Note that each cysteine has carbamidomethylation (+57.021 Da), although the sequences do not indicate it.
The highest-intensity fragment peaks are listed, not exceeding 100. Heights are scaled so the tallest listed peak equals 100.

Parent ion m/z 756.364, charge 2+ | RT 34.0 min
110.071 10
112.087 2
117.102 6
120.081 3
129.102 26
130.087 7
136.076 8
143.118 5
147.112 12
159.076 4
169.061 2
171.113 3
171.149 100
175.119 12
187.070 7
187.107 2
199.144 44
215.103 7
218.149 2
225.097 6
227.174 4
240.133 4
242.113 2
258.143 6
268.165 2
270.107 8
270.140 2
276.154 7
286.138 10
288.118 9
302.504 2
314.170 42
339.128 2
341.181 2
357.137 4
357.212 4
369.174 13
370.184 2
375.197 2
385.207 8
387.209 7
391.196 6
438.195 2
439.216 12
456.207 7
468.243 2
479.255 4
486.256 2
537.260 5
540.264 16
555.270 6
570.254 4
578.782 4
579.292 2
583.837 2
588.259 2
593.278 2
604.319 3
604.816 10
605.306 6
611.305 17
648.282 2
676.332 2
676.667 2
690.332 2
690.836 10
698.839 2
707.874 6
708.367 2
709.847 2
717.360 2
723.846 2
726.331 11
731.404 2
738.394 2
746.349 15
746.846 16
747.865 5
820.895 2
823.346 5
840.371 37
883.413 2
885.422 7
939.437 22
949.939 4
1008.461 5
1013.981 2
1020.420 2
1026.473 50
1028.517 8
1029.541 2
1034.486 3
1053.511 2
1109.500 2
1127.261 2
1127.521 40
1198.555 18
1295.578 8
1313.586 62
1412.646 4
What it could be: {"VVDATSVNDATYEK": "99%"}
Mods: none
Explained intensity: 71%
Bond coverage: 13 of 13
Protein: Putative hydroxypyruvate isomerase (100117959, A0A7M7G975)
Protein positions: 112-125
Species: Nasonia vitripennis
Fragment annotation:
  171.149 a2
  1313.586 y12
  1026.473 y9
  199.144 b2
  314.170 b3
  1127.521 y10
  840.371 y7
  129.102 y1-H2O
  939.437 y8
  1198.555 y11
  611.305 y5
  540.264 y4
  147.112 y1
  439.216 y3
  726.331 y6
  286.138 internal VDA
  288.118 internal DAT
  136.076 immonium Y
  1295.578 y12-H2O
  385.207 b4
  270.107 internal DAT-H2O
  276.154 y2
  187.070 internal DA
  130.087 y1-NH3
  215.103 internal VD
  258.143 y2-H2O
  555.270 b6-H2O
  823.346 y7-NH3
  1008.461 y9-H2O
  159.076 internal DA-CO
  1412.646 y13
  357.212 a4
  648.282 y12-H2O 2+
  1109.500 y10-H2O
  468.243 b5-H2O
  883.413 b9-H2O
  187.107 internal SV
  486.256 b5

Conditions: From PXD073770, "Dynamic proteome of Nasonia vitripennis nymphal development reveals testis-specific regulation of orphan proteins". The biological material was derived from Nasonia vitripennis. enzyme=trypsin. The peptides were measured on Q Exactive HF.